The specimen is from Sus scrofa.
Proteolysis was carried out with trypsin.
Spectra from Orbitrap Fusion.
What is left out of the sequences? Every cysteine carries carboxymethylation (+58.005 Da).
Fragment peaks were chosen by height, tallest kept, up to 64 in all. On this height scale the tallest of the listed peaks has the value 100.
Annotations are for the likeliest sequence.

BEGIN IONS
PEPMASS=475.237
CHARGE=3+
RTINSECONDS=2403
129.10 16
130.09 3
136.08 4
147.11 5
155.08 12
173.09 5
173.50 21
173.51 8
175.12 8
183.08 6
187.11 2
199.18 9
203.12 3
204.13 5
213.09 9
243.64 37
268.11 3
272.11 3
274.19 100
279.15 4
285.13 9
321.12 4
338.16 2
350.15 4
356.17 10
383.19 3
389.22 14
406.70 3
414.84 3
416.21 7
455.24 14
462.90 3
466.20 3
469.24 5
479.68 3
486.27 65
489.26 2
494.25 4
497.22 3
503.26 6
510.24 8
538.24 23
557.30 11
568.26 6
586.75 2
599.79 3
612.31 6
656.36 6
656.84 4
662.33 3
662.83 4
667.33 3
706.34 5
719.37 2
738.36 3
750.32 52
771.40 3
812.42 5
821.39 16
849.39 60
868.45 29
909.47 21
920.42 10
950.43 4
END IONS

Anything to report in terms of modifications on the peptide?
None to report.

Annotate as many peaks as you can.
* 173.09 = a2
* 175.12 = y1
* 183.08 = b2-H2O
* 213.09 = int PD
* 243.64 = y4 2+
* 274.19 = y2
* 279.15 = y5 2+
* 285.13 = int FH
* 350.15 = int HPD
* 356.17 = int AFH
* 383.19 = int PDVA
* 389.22 = y3
* 469.24 = precursor-H2O 3+
* 486.27 = y4
* 494.25 = y9-H2O 2+
* 503.26 = y9 2+
* 538.24 = b5-H2O
* 557.30 = y5
* 612.31 = y11 2+
* 750.32 = b7-H2O
* 771.40 = y7
* 849.39 = b8-H2O
* 868.45 = y8
* 920.42 = b9-H2O

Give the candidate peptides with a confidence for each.
EAAFHPDVAPDVR
ID confidence: 0.99

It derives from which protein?
Talin 1 (TLN1, A0A8D0MJU2), residues 2288 to 2300; it is shared, with other genes numbering 6.

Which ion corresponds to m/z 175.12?
Ion y1 is the peak at m/z 175.12: the last residue (R), charge 1+.